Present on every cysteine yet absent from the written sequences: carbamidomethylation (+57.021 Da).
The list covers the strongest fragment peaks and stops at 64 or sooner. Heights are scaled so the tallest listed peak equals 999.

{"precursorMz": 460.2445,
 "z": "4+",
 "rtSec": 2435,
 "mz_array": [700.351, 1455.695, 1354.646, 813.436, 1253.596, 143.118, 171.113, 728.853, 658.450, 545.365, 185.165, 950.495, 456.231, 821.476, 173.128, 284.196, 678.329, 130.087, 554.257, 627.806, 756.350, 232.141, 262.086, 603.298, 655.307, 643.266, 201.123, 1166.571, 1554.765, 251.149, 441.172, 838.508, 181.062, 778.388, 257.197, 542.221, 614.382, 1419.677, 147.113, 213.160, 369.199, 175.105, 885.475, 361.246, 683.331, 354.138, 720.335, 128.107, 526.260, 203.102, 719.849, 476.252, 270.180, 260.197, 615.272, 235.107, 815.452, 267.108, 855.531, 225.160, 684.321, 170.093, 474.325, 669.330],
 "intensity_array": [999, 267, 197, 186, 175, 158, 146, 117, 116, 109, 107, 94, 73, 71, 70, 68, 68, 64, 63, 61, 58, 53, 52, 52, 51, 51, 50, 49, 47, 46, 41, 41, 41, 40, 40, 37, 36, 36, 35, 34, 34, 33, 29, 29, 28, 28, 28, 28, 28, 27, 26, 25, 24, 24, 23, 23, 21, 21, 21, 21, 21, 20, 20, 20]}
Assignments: 232.14 y2, 369.20 y3, 456.23 y4, 603.30 y5, 700.35 y6, 813.44 y7, 950.50 y8, 1166.57 y10, 1253.60 y11, 1354.65 y12, 1455.70 y13, 1554.77 y14, 171.11 b2, 284.20 b3, 683.33 y6-NH3, 143.12 a2, 173.13 VT-CO internal, 185.17 LV-CO internal, 201.12 VT internal, 203.10 TT internal, 213.16 LV internal, 235.11 FS internal, 251.15 HL internal, 267.11 EH internal, 270.18 GLV internal, 354.14 SEH internal, 441.17 SSEH internal
Possible peptides: {"LGLVTTSSEHLPFSHGR": "99%"}
Modified residues: none
Calculated monoisotopic mass: 1836.9482 Da
Error: +0.4 ppm
Cleavages seen: 13 of 16
From protein: Cytochrome P450 (SMACR_06992, A0A8S8ZG74)
Precursor neutral mass: 1836.949 Da
Residues the ladder does not order: L1-G2, S8-E9, G16-R17

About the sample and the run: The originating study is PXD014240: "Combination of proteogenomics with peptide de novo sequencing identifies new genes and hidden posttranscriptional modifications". Sample: Sordaria macrospora. Sample conditions: strain: R19027 (wild type); genotype: wild type; genome: PRJNA391581; material: mycelium; time: 7 days; medium: BMM liquid medium; method: trypsin digestion, pH 8. The peptides result from digestion with trypsin.